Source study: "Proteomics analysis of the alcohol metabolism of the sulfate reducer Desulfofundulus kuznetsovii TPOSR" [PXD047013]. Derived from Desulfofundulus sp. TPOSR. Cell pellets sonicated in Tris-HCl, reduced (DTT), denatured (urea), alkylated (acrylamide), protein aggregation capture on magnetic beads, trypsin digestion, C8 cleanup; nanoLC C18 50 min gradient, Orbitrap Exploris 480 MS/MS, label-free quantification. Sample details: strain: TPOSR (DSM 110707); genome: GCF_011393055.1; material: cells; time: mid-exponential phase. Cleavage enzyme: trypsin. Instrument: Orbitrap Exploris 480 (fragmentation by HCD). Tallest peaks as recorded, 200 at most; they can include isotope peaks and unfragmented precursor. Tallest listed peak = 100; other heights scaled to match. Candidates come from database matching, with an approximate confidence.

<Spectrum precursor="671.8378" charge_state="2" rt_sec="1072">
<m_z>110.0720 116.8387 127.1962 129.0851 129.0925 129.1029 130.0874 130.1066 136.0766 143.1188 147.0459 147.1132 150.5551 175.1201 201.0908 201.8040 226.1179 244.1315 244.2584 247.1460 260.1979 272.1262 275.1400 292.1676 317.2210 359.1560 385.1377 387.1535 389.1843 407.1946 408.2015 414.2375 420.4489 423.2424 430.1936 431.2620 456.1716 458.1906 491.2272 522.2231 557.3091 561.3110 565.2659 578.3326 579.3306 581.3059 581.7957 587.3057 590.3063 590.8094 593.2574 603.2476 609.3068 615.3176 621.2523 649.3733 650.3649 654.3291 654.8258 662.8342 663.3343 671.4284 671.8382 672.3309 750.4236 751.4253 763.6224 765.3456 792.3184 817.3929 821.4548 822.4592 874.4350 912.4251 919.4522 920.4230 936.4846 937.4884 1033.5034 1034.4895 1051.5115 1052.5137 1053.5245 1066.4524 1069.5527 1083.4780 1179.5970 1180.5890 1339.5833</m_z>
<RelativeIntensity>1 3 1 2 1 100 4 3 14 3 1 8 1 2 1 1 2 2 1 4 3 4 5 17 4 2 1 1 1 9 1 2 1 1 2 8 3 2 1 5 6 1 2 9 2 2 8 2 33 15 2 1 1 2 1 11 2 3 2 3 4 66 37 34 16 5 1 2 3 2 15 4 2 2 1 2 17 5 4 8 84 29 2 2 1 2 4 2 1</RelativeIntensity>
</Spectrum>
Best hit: YKDDATAFNGLK, 99%
Precursor mass error: +3.4 ppm | Cleavages seen: 11 of 11 | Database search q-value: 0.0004 | Specificity: one end was not made by the enzyme
Matched peaks:
129.1029: y(1)-H2O+
1051.5115: y(10)+
671.8382: precursor++
590.3063: y(11)++
1052.5137: y(10)+ isotope
936.4846: y(9)+
292.1676: b(2)+
750.4236: y(7)+
821.4548: y(8)+
590.8094: y(11)++ isotope
136.0766: immonium Y
649.3733: y(6)+
578.3326: y(5)+
407.1946: b(3)+
147.1132: y(1)+
431.2620: y(4)+
1034.4895: y(10)-NH3+
581.7957: y(11)-NH3++
275.1400: b(2)-NH3+
937.4884: y(9)+ isotope
751.4253: y(7)+ isotope
522.2231: b(4)+
1033.5034: y(10)-H2O+
1179.5970: y(11)+
130.0874: y(1)-NH3+
317.2210: y(3)+
663.3343: precursor-H2O++ isotope
822.4592: y(8)+ isotope
662.8342: precursor-H2O++
260.1979: y(2)+
130.1066: y(1)-H2O+ isotope
1083.4780: b(10)+
593.2574: b(5)+
244.1315: internal KD
430.1936: internal KDDA
1053.5245: y(10)+ 2nd isotope
414.2375: y(4)-NH3+
579.3306: y(5)+ isotope
765.3456: b(7)+
912.4251: b(8)+
1066.4524: b(10)-NH3+
359.1560: internal KDD
581.3059: y(11)-H2O++
565.2659: a(5)+
389.1843: b(3)-H2O+
408.2015: b(3)+ isotope
919.4522: y(9)-NH3+
561.3110: y(5)-NH3+